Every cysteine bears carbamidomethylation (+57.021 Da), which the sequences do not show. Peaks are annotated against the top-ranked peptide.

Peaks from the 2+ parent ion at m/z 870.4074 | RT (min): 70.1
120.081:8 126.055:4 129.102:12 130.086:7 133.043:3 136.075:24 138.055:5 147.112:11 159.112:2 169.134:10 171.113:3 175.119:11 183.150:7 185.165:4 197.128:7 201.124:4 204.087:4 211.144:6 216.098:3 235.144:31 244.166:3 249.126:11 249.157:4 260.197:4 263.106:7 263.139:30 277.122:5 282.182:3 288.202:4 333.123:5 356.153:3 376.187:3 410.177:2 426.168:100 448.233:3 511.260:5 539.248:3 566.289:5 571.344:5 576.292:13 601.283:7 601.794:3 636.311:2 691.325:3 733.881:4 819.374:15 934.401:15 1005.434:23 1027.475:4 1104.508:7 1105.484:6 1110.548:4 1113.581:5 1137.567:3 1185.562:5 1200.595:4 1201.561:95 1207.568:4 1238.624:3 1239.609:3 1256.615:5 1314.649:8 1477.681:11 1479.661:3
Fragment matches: 175.119 y1 +R, 288.202 y2 +I, 448.233 y3 +C, 576.292 y4 +Q, 691.325 y5 +D, 819.374 y6 +Q, 934.401 y7 +D, 1005.434 y8 +A, 1104.508 y9 +V, 1201.561 y10 +P, 601.283 y10²⁺, 1314.649 y11 +L, 1477.681 y12 +M[Dioxidation], 263.139 b2 +YV, 426.168 b3 +M[Dioxidation], 539.248 b4 +L, 636.311 b5 +P, 235.144 a2, 511.260 a4, 169.134 PV-CO internal, 171.113 VA internal, 183.150 LP-CO internal, 197.128 PV internal, 211.144 LP internal, 249.126 M[Dioxidation]L-CO internal, 263.106 VM[Dioxidation] internal, 277.122 M[Dioxidation]L internal, 376.187 VM[Dioxidation]L internal, 133.043 imm. C(cam), 136.075 imm. Y
Top hit: YVM[Dioxidation]LPVADQDQCIR
Conf.: 0.90
Molecular formula: C73H118N20O25S2
Error: -0.9 ppm
Bonds covered: 12 of 13
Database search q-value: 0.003
Organism: Homo sapiens
Measured neutral mass: 1738.800 Da
Order not fixed by the main ion series: Y1-V2

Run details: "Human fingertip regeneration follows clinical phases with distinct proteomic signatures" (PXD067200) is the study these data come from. The sample is from Homo sapiens. The sample: material: wound fluid; clinical group: fingertip amputation wound; treatment: silicone finger cap. Peptides were generated by digestion with trypsin. The spectra were recorded on Q Exactive HF.